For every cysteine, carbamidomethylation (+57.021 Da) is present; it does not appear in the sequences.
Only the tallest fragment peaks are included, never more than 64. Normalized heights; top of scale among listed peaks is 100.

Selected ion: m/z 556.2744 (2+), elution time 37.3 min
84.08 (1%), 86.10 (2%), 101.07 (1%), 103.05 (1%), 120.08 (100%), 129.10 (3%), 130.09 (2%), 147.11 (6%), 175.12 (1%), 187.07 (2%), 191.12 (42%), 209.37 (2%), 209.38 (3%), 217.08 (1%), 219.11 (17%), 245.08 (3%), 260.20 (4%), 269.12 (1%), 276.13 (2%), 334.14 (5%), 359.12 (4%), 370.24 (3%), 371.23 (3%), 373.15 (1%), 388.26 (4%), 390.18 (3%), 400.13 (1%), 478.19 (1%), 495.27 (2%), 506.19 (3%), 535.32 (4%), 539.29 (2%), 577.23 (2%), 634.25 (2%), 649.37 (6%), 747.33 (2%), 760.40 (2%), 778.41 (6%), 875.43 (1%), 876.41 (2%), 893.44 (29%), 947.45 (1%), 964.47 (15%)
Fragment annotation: {"y1": 147.11, "y2": 260.20, "y3": 388.26, "y4": 535.32, "y5": 649.37, "y6": 778.41, "y7": 893.44, "y8": 964.47, "b2": 219.11, "b3": 334.14, "b5": 577.23, "y1-H2O": 129.10, "y1-NH3": 130.09, "y3-H2O": 370.24, "y3-NH3": 371.23, "y6-H2O": 760.40, "y7-H2O": 875.43, "y7-NH3": 876.41, "y8-NH3": 947.45, "a2": 191.12, "AD internal": 187.07, "DE-CO internal": 217.08, "DE internal": 245.08, "FQ internal": 276.13, "DEN internal": 359.12, "NFQ internal": 390.18, "DENF internal": 506.19, "K-NH3 immonium": 84.08, "L/I immonium": 86.10, "Q immonium": 101.07, "F immonium": 120.08}
Candidate: FADENFQLK [99%]
Modifications: none; Monoisotopic mass: 1110.5346 Da; Explained intensity: 94%; Backbone bonds with an ion: 8 of 8; From protein: Peptidyl-prolyl cis-trans isomerase slr1251 (slr1251, P73789); Species: Synechocystis sp.; Observed mass: 1110.534 Da

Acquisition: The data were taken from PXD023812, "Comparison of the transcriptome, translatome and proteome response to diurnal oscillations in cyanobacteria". Species: Synechocystis sp. PCC 6803 substr. GT-I. Sample details: strain: PCC 6803 substrain GT-I; material: cells; medium: BG-11; setting: turbidostat photobioreactor, artificial day-night light regime, 7% CO2. Digestion was done with trypsin. Spectra were recorded on Q Exactive HF using HCD fragmentation.